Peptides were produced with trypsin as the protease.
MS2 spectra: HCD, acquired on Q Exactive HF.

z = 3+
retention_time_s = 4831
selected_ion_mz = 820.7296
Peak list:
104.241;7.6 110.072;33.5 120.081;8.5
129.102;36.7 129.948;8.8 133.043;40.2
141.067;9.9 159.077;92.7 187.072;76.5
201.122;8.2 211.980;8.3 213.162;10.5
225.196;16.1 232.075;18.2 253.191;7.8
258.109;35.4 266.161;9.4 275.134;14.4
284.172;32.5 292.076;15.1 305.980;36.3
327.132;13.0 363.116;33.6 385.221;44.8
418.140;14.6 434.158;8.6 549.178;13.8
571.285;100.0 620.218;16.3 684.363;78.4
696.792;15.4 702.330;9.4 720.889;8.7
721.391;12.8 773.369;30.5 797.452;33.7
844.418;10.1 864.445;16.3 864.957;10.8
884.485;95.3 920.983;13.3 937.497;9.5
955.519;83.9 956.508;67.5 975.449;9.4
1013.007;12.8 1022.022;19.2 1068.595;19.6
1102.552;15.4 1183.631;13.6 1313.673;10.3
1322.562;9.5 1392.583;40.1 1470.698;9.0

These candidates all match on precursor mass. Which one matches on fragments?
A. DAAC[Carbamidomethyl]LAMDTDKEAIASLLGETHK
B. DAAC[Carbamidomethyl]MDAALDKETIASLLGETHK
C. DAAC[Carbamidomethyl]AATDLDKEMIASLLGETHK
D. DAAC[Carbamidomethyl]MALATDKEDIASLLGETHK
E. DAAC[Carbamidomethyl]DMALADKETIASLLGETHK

D fits best.

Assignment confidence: 0.99
Annotation: 110.072 = imm(H) | 129.102 = y1-H2O | 133.043 = imm(C(cam)) | 159.077 = a2 | 187.072 = b2 | 201.122 = int. SL | 232.075 = int. AC[Carbamidomethyl] | 258.109 = b3 | 266.161 = y2-H2O | 284.172 = y2 | 292.076 = int. C[Carbamidomethyl]M | 363.116 = int. AC[Carbamidomethyl]M | 385.221 = y3 | 418.140 = b4 | 549.178 = b5 | 571.285 = y5 | 620.218 = b6 | 684.363 = y6 | 696.792 = b13++ | 720.889 = y13++ | 721.391 = y13++ M+1 | 797.452 = y7 | 864.445 = y16++ | 884.485 = y8 | 920.983 = y17++ | 955.519 = y9 | 956.508 = y18++ | 1013.007 = y19-H2O++ | 1022.022 = y19++ | 1068.595 = y10 | 1183.631 = y11 | 1392.583 = b13